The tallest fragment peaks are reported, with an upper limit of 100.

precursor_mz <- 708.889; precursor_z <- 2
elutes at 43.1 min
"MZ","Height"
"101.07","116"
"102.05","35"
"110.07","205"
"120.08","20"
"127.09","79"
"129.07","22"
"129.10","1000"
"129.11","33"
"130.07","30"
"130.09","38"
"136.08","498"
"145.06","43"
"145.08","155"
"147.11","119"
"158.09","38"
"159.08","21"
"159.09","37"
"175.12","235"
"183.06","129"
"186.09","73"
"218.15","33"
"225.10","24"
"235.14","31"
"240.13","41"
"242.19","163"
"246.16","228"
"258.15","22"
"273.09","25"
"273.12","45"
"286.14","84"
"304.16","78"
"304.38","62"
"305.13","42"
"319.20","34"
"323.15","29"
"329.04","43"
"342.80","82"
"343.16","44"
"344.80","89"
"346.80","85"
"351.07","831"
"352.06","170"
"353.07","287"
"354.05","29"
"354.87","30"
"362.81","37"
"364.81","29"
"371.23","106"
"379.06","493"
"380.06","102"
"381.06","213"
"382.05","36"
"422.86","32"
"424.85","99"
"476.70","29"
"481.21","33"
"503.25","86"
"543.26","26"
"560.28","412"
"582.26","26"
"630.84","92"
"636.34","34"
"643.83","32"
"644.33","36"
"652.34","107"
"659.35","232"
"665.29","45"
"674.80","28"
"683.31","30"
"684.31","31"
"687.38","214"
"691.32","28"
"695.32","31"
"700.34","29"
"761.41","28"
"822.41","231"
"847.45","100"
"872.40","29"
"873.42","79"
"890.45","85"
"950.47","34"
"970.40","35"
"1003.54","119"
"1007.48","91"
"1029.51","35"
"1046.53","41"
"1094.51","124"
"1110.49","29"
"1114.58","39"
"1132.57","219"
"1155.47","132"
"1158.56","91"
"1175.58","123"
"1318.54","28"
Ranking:
#1 IKEGVEEAAK[Carbamyl]TAK (40%)
#2 other (60%)
Peaks accounted for:
  102.05 imm. E
  129.10 y(1)-H2O
  130.09 y(1)-NH3
  147.11 y(1)
  218.15 y(2)
  242.19 b(2)
  319.20 y(3)
  371.23 b(3)
  643.83 y(12)-NH3²⁺
  644.33 y(12)-NH3²⁺+i
  652.34 y(12)²⁺
  761.41 y(7)
  873.42 y(8)-NH3
  890.45 y(8)
  1029.51 y(10)-NH3
  1046.53 y(10)
  1158.56 y(11)-NH3
  1175.58 y(11)

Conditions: Species sampled: Homo sapiens. Experimental condition: strain: SH-SY5Y; material: cells; genotype: stably expressing Tau minigene; treatment: Tau minigene pre-mRNA probe pull-down; extract: RNA antisense purification after UV crosslinking. For digestion, trypsin was used. Peptides were fragmented with HCD and the spectra were recorded on Q Exactive HF.